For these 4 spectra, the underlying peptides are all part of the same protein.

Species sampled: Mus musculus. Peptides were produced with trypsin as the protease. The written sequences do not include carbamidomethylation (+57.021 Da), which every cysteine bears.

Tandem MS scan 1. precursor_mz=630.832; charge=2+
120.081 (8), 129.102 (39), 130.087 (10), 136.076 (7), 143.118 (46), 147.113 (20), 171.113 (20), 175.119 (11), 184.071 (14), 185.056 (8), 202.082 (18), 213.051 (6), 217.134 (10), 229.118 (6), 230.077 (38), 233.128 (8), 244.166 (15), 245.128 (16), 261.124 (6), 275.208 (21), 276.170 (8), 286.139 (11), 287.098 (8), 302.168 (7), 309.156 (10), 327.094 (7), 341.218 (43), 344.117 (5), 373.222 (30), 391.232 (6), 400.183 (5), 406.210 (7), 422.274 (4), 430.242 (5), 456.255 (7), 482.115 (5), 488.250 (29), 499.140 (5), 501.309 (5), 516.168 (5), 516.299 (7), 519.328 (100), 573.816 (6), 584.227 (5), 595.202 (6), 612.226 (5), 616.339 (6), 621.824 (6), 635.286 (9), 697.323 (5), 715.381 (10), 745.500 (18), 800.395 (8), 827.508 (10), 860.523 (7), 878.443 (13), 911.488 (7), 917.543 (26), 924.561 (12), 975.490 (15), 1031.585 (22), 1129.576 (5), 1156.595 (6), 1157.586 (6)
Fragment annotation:
mz,ion
147.11,y1+ +K
275.21,y2+ +K
422.27,y3+ +F
519.33,y4+ +P
745.50,y6+ +LL
860.52,y7+ +D
917.54,y8+ +G
1031.59,y9+ +N
516.30,y9++
573.82,y10++ +D
230.08,b2+ +ND
344.12,b3+ +N
516.17,b5+ +GD
129.10,y1-H2O+
130.09,y1-NH3+
1129.58,y10-NH3+
213.05,b2-NH3+
327.09,b3-NH3+
499.14,b5-NH3+
612.23,b6-NH3+
202.08,a2+
621.82,prec-H2O++
217.13,PF-CO internal
229.12,DL internal
245.13,PF internal
276.17,FK internal
287.10,DNG internal
373.22,PFK internal
400.18,NGDL internal
120.08,imm(F)
Call: NDNGDLLPFKK
Confidence: very high
Could also be: none found
Looks chimeric with: GLDPYNM(+15.99)LPPK (2+, m/z 630.82): b2+ 171.11, y2+ 244.17, b3+ 286.14, y3+ 341.22, y6+ 715.38, y7+ 878.44, y8+ 975.49

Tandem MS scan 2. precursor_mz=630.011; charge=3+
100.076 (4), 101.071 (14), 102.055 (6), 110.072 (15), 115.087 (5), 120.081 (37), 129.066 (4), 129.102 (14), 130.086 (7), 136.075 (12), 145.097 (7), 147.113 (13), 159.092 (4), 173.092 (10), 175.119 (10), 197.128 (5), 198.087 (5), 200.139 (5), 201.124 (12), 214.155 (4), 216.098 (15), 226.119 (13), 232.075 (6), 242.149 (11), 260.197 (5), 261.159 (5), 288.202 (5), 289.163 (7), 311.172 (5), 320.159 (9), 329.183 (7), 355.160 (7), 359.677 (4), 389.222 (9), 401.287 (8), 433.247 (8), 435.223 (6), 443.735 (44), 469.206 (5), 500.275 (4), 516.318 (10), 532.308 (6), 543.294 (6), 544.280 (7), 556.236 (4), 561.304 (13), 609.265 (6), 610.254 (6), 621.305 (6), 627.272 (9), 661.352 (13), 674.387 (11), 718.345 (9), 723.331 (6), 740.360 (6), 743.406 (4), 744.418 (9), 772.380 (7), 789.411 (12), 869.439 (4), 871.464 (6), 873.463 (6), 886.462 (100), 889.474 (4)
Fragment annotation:
mz,ion
147.11,y1+ +K
260.20,y2+ +I
532.31,y5+ +NSA
661.35,y6+ +E
789.41,y7+ +Q
886.46,y8+ +P
443.74,y8++
500.28,y9++ +I
173.09,b2+ +AT
320.16,b3+ +F
433.25,b4+ +L
561.30,b5+ +Q
674.39,b6+ +I
889.47,b8+ +SQ
129.10,y1-H2O+
130.09,y1-NH3+
201.12,y4-NH3++
772.38,y7-NH3+
869.44,y8-NH3+
435.22,y8-NH3++
543.29,b5-H2O+
544.28,b5-NH3+
743.41,b7-H2O+
871.46,b8-H2O+
145.10,a2+
198.09,SQ-H2O internal
214.16,LQ-CO internal
216.10,SQ internal
226.12,PQ internal
242.15,LQ internal
261.16,FL internal
311.17,QIS-H2O internal
329.18,QIS internal
355.16,PQE internal
469.21,PQEN internal
556.24,PQENS internal
627.27,PQENSA internal
101.07,imm(Q)
102.06,imm(E)
120.08,imm(F)
Call: ATFLQISQIPQENSAIK
Confidence: very high
Could also be: none found

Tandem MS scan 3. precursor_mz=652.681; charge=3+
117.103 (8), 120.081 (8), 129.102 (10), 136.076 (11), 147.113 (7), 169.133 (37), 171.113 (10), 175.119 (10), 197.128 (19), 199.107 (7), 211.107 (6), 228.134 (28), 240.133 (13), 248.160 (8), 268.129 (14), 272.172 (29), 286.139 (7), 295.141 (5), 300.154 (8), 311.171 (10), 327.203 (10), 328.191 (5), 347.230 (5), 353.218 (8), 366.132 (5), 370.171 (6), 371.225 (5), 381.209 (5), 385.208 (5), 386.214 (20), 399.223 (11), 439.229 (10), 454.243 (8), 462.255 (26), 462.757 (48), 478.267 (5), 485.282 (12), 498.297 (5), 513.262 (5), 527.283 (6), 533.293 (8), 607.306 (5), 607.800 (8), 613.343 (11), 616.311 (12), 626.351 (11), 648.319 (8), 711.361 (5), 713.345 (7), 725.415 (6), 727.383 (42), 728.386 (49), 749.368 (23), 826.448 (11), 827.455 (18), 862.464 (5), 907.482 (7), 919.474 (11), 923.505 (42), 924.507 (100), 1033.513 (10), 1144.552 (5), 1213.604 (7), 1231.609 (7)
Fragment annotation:
mz,ion
147.11,y1+ +K
248.16,y2+ +T
347.23,y3+ +V
462.26,y4+ +D
533.29,y5+ +A
648.32,y6+ +D
749.37,y7+ +T
919.47,y9+ +GL
1033.51,y10+ +N
1231.61,y12+ +PT
616.31,y12++
228.13,b2+ +VQ
327.20,b3+ +V
626.35,b6+ +LDA
725.42,b7+ +V
129.10,y1-H2O+
1213.60,y12-H2O+
607.31,y12-H2O++
607.80,y12-NH3++
211.11,b2-NH3+
286.14,DAV internal
300.15,LDA internal
370.17,PTNG internal
399.22,VLDA internal
Call: VQVLDAVPTNGLTDADVTK
Confidence: very high
Could also be: none found

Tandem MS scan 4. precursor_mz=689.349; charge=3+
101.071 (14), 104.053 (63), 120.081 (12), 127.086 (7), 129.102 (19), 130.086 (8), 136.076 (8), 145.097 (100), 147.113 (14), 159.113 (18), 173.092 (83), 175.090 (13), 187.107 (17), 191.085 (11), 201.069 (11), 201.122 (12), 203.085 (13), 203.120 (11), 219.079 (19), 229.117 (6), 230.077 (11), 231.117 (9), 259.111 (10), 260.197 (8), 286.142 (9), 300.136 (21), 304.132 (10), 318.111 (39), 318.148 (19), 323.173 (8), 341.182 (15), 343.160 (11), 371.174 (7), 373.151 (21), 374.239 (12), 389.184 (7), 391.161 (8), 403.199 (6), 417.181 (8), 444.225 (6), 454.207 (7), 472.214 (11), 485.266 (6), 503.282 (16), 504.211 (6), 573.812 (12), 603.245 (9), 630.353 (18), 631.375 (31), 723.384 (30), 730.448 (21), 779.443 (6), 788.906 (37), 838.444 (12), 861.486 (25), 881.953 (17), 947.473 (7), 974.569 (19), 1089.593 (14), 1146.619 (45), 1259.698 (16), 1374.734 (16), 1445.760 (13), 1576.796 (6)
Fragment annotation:
mz,ion
147.11,y1+ +K
260.20,y2+ +L
374.24,y3+ +N
503.28,y4+ +E
631.38,y5+ +K
730.45,y6+ +V
861.49,y7+ +M
974.57,y8+ +L
1089.59,y9+ +D
1146.62,y10+ +G
573.81,y10++
1259.70,y11+ +L
630.35,y11++
1374.73,y12+ +D
1445.76,y13+ +A
723.38,y13++
1576.80,y14+ +M
788.91,y14++
838.44,y15++ +V
881.95,y16++ +S
947.47,y17++ +M
173.09,b2+ +TA
304.13,b3+ +M
391.16,b4+ +S
129.10,y1-H2O+
130.09,y1-NH3+
485.27,y4-H2O+
373.15,b4-H2O+
145.10,a2+
159.11,SV-CO internal
175.09,AM-CO internal
187.11,SV internal
191.09,MS-CO internal
201.07,MS-H2O internal
201.12,DL-CO internal
203.09,AM internal
203.12,VM-CO internal
219.08,MS internal
229.12,DL internal
231.12,VM internal
286.14,DLG internal
300.14,MSV-H2O internal
318.11,MAD internal
318.15,MSV internal
389.18,AMSV internal
417.18,VMAD internal
104.05,imm(M)
Call: TAMSVMADLGDLMVKENLK
Confidence: very high
Could also be: none found

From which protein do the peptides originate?
1-acyl-sn-glycerol-3-phosphate acyltransferase beta (Agpat2, Q8K3K7).

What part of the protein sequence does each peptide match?
TAMSVMADLGDLMVKENLK (148-166), NDNGDLLPFKK (176-186), VQVLDAVPTNGLTDADVTK (225-243), ATFLQISQIPQENSAIK (254-270).

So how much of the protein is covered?
Out of 278 residues, 66; that is 24%.